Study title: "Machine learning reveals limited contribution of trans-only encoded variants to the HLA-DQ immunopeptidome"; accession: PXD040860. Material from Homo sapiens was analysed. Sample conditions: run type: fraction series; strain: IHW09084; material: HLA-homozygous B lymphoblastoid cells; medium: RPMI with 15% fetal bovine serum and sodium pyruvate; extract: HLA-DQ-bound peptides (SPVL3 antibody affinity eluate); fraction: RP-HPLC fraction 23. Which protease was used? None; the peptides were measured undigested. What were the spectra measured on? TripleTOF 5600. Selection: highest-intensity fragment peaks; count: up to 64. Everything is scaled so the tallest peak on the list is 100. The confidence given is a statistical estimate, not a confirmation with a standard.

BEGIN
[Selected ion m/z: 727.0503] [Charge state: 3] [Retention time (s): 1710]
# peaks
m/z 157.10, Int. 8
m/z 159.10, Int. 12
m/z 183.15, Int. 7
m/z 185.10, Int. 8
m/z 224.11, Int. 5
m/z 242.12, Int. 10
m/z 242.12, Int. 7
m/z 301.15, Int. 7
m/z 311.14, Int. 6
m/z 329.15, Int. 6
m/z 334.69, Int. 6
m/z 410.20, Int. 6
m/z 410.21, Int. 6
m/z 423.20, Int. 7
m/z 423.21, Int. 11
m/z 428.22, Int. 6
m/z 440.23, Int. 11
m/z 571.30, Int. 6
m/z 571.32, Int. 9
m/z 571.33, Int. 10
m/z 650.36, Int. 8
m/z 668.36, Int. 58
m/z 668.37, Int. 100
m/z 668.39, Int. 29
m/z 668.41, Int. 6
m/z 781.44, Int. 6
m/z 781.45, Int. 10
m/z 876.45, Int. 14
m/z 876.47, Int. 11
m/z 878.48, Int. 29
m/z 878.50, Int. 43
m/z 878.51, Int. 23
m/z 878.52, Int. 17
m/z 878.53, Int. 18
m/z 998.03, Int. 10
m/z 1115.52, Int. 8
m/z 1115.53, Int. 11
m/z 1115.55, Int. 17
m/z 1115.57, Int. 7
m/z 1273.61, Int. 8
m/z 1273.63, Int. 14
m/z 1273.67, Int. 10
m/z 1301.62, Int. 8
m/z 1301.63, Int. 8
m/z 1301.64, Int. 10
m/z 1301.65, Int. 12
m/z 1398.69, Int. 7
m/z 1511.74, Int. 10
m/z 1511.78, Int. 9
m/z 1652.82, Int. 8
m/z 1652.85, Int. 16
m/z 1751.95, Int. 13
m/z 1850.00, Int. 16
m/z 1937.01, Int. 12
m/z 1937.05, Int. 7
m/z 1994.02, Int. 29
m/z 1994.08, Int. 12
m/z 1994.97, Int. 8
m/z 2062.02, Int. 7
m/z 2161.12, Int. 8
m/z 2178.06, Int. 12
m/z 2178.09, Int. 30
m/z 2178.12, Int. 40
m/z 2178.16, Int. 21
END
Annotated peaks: 571.32 y(5) | 668.37 y(6) +P | 334.69 y(6)^2+ | 781.45 y(7) +I | 878.51 y(8) +P | 1652.85 y(14) | 1751.95 y(15) +V | 876.47 y(15)^2+ | 998.03 y(18)^2+ +GSV | 242.12 b(3) +SPG | 329.15 b(4) +S | 428.22 b(5) +V | 1115.57 b(11) | 1301.64 b(12) +W | 1398.69 b(13) +P | 1511.78 b(14) +I | 650.36 y(6)-18 | 224.11 b(3)-18 | 311.14 b(4)-18 | 410.21 b(5)-18 | 157.10 a(2) | 301.15 a(4) | 1273.63 a(12) | 440.23 internal PGER
Top candidate: SPGSVVFRNGNWPIPGERIP [secure]
Mods: none; Elemental formula: C99H151N29O27; Calculated mass: 2178.1334 Da; Precursor error: -2.0 ppm; Backbone bonds with an ion: 10 of 19; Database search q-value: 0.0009; Source protein: Renin receptor (ATP6AP2, O75787); Location: 24-43; Taxon: Homo sapiens; Order taken from the database: S1-P2, F7-N11, G16-P20